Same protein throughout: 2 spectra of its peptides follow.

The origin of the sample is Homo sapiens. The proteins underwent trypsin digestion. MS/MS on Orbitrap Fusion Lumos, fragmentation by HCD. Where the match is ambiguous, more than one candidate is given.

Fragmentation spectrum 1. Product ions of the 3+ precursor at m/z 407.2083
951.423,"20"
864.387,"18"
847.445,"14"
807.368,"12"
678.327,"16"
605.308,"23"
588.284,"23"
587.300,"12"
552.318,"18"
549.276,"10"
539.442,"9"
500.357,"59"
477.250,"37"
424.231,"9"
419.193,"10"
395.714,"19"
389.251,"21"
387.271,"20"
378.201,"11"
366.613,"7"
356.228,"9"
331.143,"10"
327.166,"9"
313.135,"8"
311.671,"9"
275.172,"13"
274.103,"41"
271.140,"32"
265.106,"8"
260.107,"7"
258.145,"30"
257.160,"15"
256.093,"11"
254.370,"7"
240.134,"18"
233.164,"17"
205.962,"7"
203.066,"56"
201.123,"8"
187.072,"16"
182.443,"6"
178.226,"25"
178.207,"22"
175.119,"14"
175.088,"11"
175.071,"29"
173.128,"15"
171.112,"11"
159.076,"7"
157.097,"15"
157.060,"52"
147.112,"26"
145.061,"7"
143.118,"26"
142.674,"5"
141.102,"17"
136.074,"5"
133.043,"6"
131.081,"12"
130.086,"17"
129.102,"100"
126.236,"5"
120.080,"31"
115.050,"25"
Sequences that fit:
1) SDAVK[GG]QAMQK (confidence 99%)
Fragment assignments:
y1-H2O 129.102
y1-NH3 130.086
y1 147.112
a2 175.071
b2 203.066
b3-H2O 256.093
y2-H2O 257.160
y2-NH3 258.145
b3 274.103
y2 275.172
int QAM 331.143
y9³⁺ 378.201
y6²⁺ 424.231
y4 477.250
y5-NH3 588.284
y5 605.308
y6 847.445

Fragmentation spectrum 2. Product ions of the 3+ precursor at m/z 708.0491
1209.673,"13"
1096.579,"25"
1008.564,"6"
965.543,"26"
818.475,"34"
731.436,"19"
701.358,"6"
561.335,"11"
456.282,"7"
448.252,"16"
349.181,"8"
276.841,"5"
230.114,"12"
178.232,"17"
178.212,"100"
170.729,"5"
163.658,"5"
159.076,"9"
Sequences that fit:
1) TGAAEGLAK[GG]LMFSGLLVSSR (confidence 99%)
Fragment assignments:
b2 159.076
b3 230.114
y3 349.181
y4 448.252
y5 561.335
y7 731.436
y8 818.475
y9 965.543
y10 1096.579
y11 1209.673

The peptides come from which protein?
Condensin complex subunit 3 (NCAPG, Q9BPX3).

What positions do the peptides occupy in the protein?
SDAVKQAMQK (258-267), TGAAEGLAKLMFSGLLVSSR (709-728).

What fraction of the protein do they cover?
Out of 1015 residues, 30; that is 3%.